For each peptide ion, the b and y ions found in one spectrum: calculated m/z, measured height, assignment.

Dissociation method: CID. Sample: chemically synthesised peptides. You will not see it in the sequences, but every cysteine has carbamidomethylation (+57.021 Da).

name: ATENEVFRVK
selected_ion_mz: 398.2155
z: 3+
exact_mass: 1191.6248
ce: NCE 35
mz_values: [147.113,173.092,246.181,275.179,302.135,324.713,416.178,446.256,474.233,510.777,523.767,545.220,549.351,561.301,644.289,648.419,777.462,891.505]
intensity_values: [19,120,2,12,9,48,10,128,7,1000,19,16,21,288,1,30,1,1]
label: ["y1","b2","y2","y4²⁺","b3","y5²⁺","b4","y7²⁺","b8²⁺","y8²⁺","b9²⁺","b5","y4","y9²⁺","b6","y5","y6","y7"]

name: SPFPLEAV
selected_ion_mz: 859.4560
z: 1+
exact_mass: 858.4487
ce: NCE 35
mz_values: [318.166,332.160,429.213,431.250,528.303,542.297,671.340,675.371,742.377,772.424]
intensity_values: [19,34,43,9,1000,127,578,470,515,29]
label: ["y3","b3","b4","y4","y5","b5","b6","y6","b7","y7"]

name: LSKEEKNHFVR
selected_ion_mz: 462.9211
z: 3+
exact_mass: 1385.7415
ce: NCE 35
mz_values: [137.597,175.119,201.123,211.132,274.187,279.661,294.155,329.218,336.682,400.730,415.224,421.256,458.261,465.251,483.754,529.773,557.288,558.315,587.304,593.820,606.822,637.336,672.358,715.398,800.453,829.441,929.495,966.500,1058.538]
intensity_values: [1,173,139,5,127,305,15,78,300,260,86,434,131,9,220,581,75,326,123,1000,111,958,131,84,27,18,27,1,11]
label: ["y2²⁺","y1","b2","y3²⁺","y2","y4²⁺","b5²⁺","b3","y5²⁺","y6²⁺","b7²⁺","y3","b4","y7²⁺","b8²⁺","y8²⁺","b9²⁺","y4","b5","y9²⁺","b10²⁺","y10²⁺","y5","b6","y6","b7","y7","b8","y8"]

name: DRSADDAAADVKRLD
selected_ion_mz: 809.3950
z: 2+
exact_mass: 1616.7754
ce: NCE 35
mz_values: [247.129,272.135,359.167,366.151,403.230,430.204,437.188,444.251,531.325,537.283,545.231,608.284,630.315,630.393,660.258,673.831,686.334,731.295,742.876,745.420,751.882,802.333,816.457,873.370,887.495,958.532,988.397,1073.559,1087.465,1188.585,1215.560,1259.623,1346.655]
intensity_values: [1,2,4,1,585,12,1,4,3,3,85,59,90,90,106,4,28,10,477,31,409,10,3,13,4,107,83,67,6,10,1000,4,4]
label: ["y2","b2","b3","b7²⁺","y3","b4","b9²⁺","y8²⁺","y4","y10²⁺","b5","b12²⁺","y12²⁺","y5","b6","y13²⁺","b13²⁺","b7","b14²⁺","y6","y14²⁺","b8","y7","b9","y8","y9","b10","y10","b11","y11","b12","y12","y13"]

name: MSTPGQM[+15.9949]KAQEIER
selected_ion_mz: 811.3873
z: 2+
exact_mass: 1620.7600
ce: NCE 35
mz_values: [304.162,320.127,417.180,417.246,437.243,439.199,474.202,538.747,546.288,574.790,602.260,603.268,603.301,651.827,674.347,702.351,724.331,745.384,745.867,749.296,873.479,877.391,948.428,1020.514,1076.486,1148.573,1205.529,1205.594,1302.647,1318.613,1403.695,1447.656,1490.727]
intensity_values: [14,3,46,46,2,2,5,7,30,8,10,25,25,1000,40,158,9,105,105,36,44,3,9,42,16,10,45,45,48,13,2,20,2]
label: ["y2","b3","b4","y3","y7²⁺","b8²⁺","b5","b10²⁺","y4","y9²⁺","b6","b11²⁺","y10²⁺","y11²⁺","y5","y12²⁺","b13²⁺","y6","y13²⁺","b7","y7","b8","b9","y8","b10","y9","b11","y10","y11","b12","y12","b13","y13"]